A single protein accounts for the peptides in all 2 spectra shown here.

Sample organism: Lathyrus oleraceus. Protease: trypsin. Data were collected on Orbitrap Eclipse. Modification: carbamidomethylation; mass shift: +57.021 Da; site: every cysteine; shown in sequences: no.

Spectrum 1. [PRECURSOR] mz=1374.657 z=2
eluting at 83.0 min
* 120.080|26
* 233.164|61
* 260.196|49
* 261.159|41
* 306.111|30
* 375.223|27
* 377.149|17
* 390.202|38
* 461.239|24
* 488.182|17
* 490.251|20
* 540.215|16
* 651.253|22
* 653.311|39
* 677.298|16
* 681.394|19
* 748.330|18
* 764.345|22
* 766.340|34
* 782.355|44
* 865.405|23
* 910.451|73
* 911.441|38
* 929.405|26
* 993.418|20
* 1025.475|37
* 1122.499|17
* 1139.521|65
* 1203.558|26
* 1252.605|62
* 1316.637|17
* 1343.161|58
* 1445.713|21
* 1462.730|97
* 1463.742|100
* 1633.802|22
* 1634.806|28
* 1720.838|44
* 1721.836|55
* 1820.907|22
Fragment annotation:
260.20,y2
375.22,y3
490.25,y4
653.31,y5
782.36,y6
910.45,y7
1025.48,y8
1139.52,y9
1252.61,y10
1462.73,y12
1633.80,y14
1720.84,y15
261.16,b2
390.20,b3
461.24,b4
766.34,b7
929.41,b8
764.35,y6-H2O
1122.50,y9-NH3
1445.71,y12-NH3
677.30,b6-H2O
748.33,b7-H2O
865.41,b8-CH4SO
233.16,a2
306.11,int(ASM[+15.9949])
377.15,int(ASM[+15.9949]A)
681.39,int(PILNDK)
120.08,immonium F
1463.74,y12 13C
1634.81,y14 13C
1721.84,y15 13C
Best candidate: FLEASM[+15.9949]AYVSGNPILNDKEYDDLK
Conf.: high, 99%
Next best: -

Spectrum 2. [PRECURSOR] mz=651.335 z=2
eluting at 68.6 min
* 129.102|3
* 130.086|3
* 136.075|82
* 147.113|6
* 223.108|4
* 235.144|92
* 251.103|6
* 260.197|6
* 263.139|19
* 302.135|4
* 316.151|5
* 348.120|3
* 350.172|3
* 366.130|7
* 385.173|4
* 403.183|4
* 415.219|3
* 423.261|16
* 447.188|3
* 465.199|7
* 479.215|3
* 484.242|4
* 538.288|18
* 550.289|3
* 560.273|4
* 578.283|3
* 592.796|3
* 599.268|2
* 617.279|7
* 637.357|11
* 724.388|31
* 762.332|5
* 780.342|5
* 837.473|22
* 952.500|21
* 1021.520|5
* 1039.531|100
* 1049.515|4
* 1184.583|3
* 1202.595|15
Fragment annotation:
147.11,y1
260.20,y2
423.26,y3
538.29,y4
637.36,y5
724.39,y6
837.47,y7
952.50,y8
1039.53,y9
1202.60,y10
263.14,b2
350.17,b3
465.20,b4
578.28,b5
129.10,y1-H2O
130.09,y1-NH3
1021.52,y9-H2O
1184.58,y10-H2O
592.80,y10-H2O^2
447.19,b4-H2O
560.27,b5-H2O
235.14,a2
550.29,a5
223.11,int(YS-CO)
251.10,int(YS)
302.14,int(SVD)
316.15,int(SDL)
348.12,int(YSD-H2O)
366.13,int(YSD)
403.18,int(SDLS)
415.22,int(DLSV)
479.22,int(YSDL)
136.08,immonium Y
Best candidate: VYSDLSVDYLK
Conf.: high, 99%
Next best: -

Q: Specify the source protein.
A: PGR5-like protein 1A (KIW84_042086, A0A9D4XBN5, Pisum sativum).

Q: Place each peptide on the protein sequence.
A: FLEASMAYVSGNPILNDKEYDDLK (176-199), VYSDLSVDYLK (223-233).

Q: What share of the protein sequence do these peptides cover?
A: They cover 35 of 356 residues (10%).